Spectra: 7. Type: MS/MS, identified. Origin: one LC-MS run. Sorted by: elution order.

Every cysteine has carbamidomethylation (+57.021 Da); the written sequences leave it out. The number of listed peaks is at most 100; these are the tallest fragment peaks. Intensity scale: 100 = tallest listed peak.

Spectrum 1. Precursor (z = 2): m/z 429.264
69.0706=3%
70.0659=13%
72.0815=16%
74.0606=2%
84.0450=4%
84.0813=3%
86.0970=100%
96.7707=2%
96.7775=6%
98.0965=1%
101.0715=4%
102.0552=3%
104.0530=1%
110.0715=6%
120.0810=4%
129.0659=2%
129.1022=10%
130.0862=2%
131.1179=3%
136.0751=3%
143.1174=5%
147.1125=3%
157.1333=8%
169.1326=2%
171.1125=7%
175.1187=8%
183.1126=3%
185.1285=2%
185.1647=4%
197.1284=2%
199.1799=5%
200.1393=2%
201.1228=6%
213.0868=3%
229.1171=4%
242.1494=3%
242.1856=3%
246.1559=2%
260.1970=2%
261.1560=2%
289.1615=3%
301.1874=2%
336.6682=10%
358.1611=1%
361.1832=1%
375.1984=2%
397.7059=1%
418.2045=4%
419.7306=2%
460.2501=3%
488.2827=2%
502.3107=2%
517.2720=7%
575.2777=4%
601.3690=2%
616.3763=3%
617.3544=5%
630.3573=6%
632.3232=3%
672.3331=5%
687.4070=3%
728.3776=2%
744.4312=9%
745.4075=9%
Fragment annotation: 72.0815 [immonium V] | 86.0970 [immonium L/I] | 101.0715 [internal GA-CO] | 129.0659 [internal GA] | 143.1174 [a2] | 171.1125 [b2] | 175.1187 [y1] | 242.1494 [b3] | 616.3763 [y6] | 687.4070 [y7] | 744.4312 [y8]
Possible sequences: {"IGAGSVVVR": "good"}

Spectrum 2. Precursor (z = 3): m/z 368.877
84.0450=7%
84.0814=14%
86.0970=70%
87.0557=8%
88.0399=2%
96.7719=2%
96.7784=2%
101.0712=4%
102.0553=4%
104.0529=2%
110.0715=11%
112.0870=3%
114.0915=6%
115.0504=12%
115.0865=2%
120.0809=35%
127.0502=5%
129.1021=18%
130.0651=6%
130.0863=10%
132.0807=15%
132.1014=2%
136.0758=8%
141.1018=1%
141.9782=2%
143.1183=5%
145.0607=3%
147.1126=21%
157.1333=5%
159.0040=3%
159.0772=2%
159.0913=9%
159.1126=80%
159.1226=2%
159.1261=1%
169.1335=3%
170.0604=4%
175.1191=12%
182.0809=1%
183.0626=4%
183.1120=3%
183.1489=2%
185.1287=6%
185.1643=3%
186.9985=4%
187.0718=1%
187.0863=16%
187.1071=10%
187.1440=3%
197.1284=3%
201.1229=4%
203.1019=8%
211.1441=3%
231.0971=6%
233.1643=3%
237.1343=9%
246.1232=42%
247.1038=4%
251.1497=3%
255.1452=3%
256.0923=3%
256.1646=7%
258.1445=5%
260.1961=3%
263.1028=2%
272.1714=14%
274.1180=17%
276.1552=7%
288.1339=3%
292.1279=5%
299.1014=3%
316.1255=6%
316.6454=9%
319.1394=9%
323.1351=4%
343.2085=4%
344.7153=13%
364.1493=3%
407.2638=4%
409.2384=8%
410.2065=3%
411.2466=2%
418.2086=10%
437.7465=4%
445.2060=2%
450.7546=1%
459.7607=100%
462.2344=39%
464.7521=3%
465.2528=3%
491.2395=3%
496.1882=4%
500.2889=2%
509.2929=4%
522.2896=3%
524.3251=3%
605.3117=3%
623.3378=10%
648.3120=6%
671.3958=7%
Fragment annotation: 84.0450 [immonium E-H2O] | 86.0970 [immonium L/I] | 102.0553 [immonium E] | 112.0870 [immonium R-NH3] | 120.0809 [immonium F] | 159.1126 [a2] | 175.1191 [y1] | 183.1120 [internal VT-H2O] | 187.1071 [b2] | 201.1229 [internal VT] | 203.1019 [internal TE-CO] | 231.0971 [internal TE] | 255.1452 [y2-NH3] | 272.1714 [y2] | 344.7153 [y5++] | 409.2384 [y6++] | 411.2466 [y3-NH3] | 450.7546 [y7-H2O++] | 459.7607 [y7++] | 500.2889 [y8-H2O++] | 509.2929 [y8++] | 524.3251 [y4-NH3] | 671.3958 [y5-NH3]
Possible sequences: {"SVTEFLRPR": "firm"}

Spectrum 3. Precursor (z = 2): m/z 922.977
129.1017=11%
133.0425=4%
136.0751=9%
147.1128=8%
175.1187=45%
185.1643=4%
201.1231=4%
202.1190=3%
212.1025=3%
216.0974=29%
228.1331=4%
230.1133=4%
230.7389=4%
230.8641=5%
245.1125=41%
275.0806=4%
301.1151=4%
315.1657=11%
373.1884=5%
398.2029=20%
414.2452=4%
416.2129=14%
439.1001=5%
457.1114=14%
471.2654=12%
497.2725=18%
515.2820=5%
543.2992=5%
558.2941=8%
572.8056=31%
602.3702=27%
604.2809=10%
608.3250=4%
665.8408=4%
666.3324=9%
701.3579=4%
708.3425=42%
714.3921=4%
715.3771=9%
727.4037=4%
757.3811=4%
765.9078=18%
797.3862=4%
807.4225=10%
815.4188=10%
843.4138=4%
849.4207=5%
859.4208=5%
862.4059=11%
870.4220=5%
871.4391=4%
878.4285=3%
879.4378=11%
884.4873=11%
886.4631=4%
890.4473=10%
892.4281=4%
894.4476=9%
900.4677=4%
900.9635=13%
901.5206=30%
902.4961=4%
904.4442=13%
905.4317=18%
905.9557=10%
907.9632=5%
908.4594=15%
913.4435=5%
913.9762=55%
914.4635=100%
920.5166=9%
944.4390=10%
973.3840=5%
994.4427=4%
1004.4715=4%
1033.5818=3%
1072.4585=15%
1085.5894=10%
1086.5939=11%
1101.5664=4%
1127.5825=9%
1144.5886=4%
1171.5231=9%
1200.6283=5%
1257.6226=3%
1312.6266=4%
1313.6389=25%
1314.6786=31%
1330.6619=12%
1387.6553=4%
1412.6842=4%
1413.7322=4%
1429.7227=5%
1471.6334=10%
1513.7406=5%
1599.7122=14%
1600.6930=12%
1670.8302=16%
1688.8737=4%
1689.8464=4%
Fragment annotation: 175.1187 [y1] | 201.1231 [internal VT] | 216.0974 [b2] | 228.1331 [internal QV] | 301.1151 [internal GEN] | 315.1657 [b3] | 398.2029 [b4-H2O] | 416.2129 [b4] | 497.2725 [b5-H2O] | 515.2820 [b5] | 572.8056 [y10++] | 602.3702 [y5] | 665.8408 [y12++] | 701.3579 [b7] | 714.3921 [y6-NH3] | 715.3771 [y13++] | 757.3811 [y14-NH3++] | 765.9078 [y14++] | 797.3862 [b8-H2O] | 815.4188 [y15++] | 884.4873 [y8-NH3] | 901.5206 [y8] | 913.9762 [parent-H2O++] | 914.4635 [parent-NH3++] | 944.4390 [b9] | 1127.5825 [y10-NH3] | 1144.5886 [y10] | 1312.6266 [b13-H2O] | 1313.6389 [y12-NH3] | 1330.6619 [y12] | 1429.7227 [y13] | 1513.7406 [y14-NH3] | 1670.8302 [b16]
Possible sequences: {"SQVTVGENEGIESALRR": "firm"}

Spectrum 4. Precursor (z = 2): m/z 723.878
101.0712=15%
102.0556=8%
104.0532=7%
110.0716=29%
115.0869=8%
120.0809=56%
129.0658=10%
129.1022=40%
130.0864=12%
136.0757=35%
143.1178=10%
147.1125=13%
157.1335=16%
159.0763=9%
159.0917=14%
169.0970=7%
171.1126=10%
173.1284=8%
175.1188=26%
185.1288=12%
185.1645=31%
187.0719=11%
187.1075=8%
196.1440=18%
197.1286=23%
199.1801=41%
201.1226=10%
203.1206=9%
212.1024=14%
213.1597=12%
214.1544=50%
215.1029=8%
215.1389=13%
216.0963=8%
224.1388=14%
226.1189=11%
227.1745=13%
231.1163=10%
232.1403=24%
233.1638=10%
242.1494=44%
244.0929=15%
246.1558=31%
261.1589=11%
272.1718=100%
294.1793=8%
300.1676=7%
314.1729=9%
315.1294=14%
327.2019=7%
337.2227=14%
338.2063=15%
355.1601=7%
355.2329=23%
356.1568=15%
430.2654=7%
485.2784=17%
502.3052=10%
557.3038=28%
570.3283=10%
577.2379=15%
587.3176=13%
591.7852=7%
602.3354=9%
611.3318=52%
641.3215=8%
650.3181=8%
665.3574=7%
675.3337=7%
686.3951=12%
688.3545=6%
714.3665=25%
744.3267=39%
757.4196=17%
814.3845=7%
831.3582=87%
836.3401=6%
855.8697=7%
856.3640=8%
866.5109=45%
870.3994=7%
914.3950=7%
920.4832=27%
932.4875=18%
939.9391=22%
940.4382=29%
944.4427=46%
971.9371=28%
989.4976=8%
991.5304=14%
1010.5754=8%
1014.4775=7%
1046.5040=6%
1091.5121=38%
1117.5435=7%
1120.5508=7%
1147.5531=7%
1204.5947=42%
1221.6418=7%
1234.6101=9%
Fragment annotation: 102.0556 [immonium E] | 136.0757 [immonium Y] | 175.1188 [y1] | 185.1645 [a2] | 213.1597 [b2] | 272.1718 [y2] | 327.2019 [b3] | 587.3176 [y5] | 757.4196 [y7] | 920.4832 [y8] | 991.5304 [y9] | 1120.5508 [y10] | 1234.6101 [y11]
Possible sequences: {"LVNEAYAVLSDPR": "good"}
Looks chimeric with: QILFISPNEGDGR/2 at m/z 723.37, with 232.1403 [y2] | 242.1494 [b2] | 355.2329 [b3] | 502.3052 [b4] | 744.3267 [y7] | 831.3582 [y8] | 944.4427 [y9] | 1091.5121 [y10] | 1204.5947 [y11]

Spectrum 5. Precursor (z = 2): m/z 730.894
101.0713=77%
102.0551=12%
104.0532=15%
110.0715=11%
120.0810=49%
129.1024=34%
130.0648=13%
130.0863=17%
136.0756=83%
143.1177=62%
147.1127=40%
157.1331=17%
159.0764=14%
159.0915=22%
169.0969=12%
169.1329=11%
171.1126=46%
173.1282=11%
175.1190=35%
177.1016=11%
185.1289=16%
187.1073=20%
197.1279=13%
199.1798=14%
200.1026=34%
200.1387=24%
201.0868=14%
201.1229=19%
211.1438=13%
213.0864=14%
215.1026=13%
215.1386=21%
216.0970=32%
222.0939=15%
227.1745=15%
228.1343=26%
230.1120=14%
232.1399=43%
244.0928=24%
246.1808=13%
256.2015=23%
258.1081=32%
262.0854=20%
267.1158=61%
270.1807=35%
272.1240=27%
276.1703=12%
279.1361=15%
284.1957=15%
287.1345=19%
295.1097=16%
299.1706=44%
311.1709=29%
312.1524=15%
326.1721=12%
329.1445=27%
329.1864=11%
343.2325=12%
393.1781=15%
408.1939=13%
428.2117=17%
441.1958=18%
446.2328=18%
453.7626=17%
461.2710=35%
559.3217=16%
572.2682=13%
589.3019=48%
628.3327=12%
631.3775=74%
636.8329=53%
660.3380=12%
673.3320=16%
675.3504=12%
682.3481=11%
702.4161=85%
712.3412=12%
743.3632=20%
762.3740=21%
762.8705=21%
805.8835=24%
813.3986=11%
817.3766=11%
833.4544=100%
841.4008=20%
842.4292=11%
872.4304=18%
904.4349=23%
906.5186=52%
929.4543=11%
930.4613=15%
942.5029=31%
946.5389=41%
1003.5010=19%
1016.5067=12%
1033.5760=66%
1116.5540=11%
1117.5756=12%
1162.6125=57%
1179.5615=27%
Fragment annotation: 101.0713 [immonium Q] | 102.0551 [immonium E] | 104.0532 [immonium M] | 129.1024 [y1-H2O] | 130.0863 [y1-NH3] | 143.1177 [a2] | 147.1127 [y1] | 171.1126 [b2] | 246.1808 [y2] | 299.1706 [b3] | 329.1445 [internal AQE] | 428.2117 [b4] | 461.2710 [y4] | 628.3327 [b6] | 631.3775 [y6] | 636.8329 [y12-H2O++] | 702.4161 [y7] | 833.4544 [y8] | 946.5389 [y9] | 1033.5760 [y10] | 1162.6125 [y11]
Possible sequences: {"VAQESLMAGLSQVK": "firm"}

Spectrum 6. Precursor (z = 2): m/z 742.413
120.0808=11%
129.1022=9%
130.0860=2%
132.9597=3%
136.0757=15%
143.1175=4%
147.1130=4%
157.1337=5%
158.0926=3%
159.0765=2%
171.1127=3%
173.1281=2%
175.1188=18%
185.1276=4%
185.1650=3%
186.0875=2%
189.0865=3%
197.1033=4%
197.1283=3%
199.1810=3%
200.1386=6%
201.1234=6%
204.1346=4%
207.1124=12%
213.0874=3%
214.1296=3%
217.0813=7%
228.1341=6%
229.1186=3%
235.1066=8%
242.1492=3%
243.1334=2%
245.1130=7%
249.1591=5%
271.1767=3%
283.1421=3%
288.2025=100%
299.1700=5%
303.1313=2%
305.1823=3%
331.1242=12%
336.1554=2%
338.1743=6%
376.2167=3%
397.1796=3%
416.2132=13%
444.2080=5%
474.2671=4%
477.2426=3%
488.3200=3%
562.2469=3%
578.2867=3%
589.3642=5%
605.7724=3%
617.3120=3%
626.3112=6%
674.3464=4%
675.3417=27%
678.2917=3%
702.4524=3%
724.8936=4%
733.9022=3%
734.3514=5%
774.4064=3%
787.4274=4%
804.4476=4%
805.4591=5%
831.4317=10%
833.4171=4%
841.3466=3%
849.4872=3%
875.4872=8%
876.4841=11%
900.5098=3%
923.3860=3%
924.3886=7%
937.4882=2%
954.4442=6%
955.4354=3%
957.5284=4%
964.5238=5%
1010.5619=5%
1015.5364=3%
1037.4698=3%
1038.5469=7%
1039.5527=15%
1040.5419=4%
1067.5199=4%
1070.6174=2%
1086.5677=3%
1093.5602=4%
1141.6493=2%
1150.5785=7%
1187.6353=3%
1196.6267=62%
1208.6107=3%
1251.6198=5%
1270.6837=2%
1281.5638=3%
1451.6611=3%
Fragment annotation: 158.0926 [y1-NH3] | 175.1188 [y1] | 197.1033 [b2-NH3] | 214.1296 [b2] | 242.1492 [internal ALG] | 271.1767 [y2-NH3] | 288.2025 [y2] | 397.1796 [b4-NH3] | 474.2671 [y4] | 674.3464 [y6] | 733.9022 [parent-NH3++] | 787.4274 [y7] | 900.5098 [y8] | 957.5284 [y9] | 1010.5619 [b10] | 1070.6174 [y10] | 1141.6493 [y11] | 1196.6267 [b12]
Possible sequences: {"GREALGLLAEADLR": "firm"}
Looks chimeric with: SENLYASIDLAASK/2 at m/z 741.38, with 147.1130 [y1] | 217.0813 [b2] | 305.1823 [y3] | 331.1242 [b3] | 376.2167 [y4] | 444.2080 [b4] | 804.4476 [y8] | 875.4872 [y9] | 1038.5469 [y10]

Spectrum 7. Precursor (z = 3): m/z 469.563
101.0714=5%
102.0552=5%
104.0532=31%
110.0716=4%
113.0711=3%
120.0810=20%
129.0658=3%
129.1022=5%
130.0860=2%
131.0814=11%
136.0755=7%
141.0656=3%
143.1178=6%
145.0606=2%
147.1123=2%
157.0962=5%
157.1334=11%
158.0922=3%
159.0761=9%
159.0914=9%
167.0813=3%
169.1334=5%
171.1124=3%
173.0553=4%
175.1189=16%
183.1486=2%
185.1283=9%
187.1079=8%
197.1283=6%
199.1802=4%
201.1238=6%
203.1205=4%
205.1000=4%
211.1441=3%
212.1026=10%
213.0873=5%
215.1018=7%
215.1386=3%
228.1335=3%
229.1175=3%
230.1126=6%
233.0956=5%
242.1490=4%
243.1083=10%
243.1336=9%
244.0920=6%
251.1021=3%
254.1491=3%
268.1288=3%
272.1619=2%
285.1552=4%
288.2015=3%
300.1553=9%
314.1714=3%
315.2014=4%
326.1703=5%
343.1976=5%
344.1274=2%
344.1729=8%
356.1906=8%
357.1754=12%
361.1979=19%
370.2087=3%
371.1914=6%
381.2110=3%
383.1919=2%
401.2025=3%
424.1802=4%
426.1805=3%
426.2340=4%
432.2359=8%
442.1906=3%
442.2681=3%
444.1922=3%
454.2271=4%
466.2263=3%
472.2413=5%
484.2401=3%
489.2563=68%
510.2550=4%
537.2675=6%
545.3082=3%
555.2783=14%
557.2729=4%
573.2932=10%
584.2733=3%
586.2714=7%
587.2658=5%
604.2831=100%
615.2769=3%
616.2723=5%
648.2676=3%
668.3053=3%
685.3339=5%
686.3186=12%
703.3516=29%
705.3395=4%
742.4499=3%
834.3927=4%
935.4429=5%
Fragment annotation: 101.0714 [internal GA-CO] | 102.0552 [immonium E] | 104.0532 [immonium M] | 129.0658 [internal GA] | 131.0814 [a2] | 141.0656 [b2-H2O] | 145.0606 [internal DG-CO] | 157.1334 [internal AL-CO] | 158.0922 [y1-NH3] | 159.0761 [b2] | 159.0914 [immonium W] | 173.0553 [internal DG] | 175.1189 [y1] | 185.1283 [internal AL] | 187.1079 [internal VD-CO] | 205.1000 [internal TM-CO] | 212.1026 [b3-H2O] | 215.1018 [internal VD] | 215.1386 [internal LE-CO] | 230.1126 [b3] | 233.0956 [internal TM] | 243.1336 [internal LE] | 244.0920 [internal DGA] | 254.1491 [internal SAL-H2O] | 272.1619 [internal SAL] | 314.1714 [internal ALE] | 315.2014 [a4] | 343.1976 [b4] | 344.1729 [y2-NH3] | 361.1979 [y2] | 401.2025 [internal SALE] | 432.2359 [y3] | 454.2271 [b5-H2O] | 472.2413 [b5] | 489.2563 [y4] | 555.2783 [b6-H2O] | 573.2932 [b6] | 586.2714 [y5-H2O] | 604.2831 [y5] | 686.3186 [b7-H2O] | 703.3516 [y6] | 834.3927 [y7] | 935.4429 [y8]
Possible sequences: {"ASALETMVDGAWR": "firm"}

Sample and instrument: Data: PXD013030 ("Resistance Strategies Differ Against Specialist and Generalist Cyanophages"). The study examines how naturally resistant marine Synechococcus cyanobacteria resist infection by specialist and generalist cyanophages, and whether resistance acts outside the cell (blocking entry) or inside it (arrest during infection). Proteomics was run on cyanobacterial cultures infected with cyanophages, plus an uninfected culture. Sample details: organism: Synechococcus; treatment: cyanophage infection. Protease used: trypsin. Acquisition details: instrument Q Exactive, fragmentation HCD.